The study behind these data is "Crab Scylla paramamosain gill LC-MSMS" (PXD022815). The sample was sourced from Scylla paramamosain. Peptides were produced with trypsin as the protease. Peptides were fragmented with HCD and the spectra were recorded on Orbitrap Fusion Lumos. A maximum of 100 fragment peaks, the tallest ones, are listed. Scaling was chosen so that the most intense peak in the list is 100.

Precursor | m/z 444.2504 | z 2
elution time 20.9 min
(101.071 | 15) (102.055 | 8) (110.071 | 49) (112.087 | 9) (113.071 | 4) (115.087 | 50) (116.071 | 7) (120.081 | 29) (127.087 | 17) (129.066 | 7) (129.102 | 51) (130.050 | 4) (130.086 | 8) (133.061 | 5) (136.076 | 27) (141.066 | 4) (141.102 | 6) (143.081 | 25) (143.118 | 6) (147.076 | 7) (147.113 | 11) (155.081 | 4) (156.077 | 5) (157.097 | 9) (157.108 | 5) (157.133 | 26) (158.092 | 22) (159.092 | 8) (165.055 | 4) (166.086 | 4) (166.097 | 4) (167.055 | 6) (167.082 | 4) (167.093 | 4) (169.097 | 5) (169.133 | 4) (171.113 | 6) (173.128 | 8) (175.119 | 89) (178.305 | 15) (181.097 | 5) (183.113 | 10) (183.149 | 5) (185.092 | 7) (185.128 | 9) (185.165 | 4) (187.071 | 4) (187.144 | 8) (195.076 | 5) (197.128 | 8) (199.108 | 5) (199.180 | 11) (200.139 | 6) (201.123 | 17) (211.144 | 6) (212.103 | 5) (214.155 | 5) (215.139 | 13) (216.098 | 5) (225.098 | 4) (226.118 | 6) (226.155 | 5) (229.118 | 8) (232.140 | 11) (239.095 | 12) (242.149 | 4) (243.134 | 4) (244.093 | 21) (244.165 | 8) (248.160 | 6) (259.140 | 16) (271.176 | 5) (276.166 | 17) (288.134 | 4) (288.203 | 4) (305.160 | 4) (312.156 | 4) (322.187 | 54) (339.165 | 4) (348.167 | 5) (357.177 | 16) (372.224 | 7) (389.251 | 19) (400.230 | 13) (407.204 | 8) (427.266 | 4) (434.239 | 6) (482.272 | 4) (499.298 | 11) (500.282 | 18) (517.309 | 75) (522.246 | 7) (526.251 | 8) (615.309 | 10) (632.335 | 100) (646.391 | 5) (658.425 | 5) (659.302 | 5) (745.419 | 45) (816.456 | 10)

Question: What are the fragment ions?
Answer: 101.07 is imm Q, 112.09 is imm R-NH3, 115.09 is a2, 143.08 is b2, 157.11 is y1-H2O, 158.09 is y1-NH3, 175.12 is y1, 259.14 is y2-NH3, 276.17 is y2, 357.18 is internal-LDQ, 372.22 is y3-NH3, 389.25 is y3, 499.30 is y4-H2O, 500.28 is y4-NH3, 517.31 is y4, 615.31 is y5-NH3, 632.34 is y5, 745.42 is y6, 816.46 is y7

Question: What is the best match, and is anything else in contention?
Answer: AALDQLTR (99%)